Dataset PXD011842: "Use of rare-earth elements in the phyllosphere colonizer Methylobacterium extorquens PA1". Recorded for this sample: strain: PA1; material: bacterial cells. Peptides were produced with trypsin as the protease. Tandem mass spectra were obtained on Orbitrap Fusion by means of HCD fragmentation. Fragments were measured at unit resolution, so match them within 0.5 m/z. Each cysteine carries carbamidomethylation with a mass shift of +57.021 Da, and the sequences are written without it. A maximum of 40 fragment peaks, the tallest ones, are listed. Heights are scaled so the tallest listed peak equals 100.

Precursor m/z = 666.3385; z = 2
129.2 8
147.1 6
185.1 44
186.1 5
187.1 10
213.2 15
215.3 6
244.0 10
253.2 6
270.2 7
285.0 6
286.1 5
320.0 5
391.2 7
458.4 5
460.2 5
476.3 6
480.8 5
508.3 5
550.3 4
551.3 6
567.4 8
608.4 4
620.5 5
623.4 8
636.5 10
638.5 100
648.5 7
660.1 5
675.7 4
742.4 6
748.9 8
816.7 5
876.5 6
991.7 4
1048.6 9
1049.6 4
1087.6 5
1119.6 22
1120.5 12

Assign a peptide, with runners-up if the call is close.
VIAGDESLAEEAK, 99%

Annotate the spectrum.
129.2,y1-H2O
147.1,y1
185.1,a2
213.2,b2
458.4,y4-H2O
476.3,y4
551.3,y11-H2O(2+)
567.4,b6-H2O
876.5,y8
991.7,y9
1048.6,y10
1049.6,y10 iso1
1119.6,y11
1120.5,y11 iso1

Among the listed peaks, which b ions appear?
b2.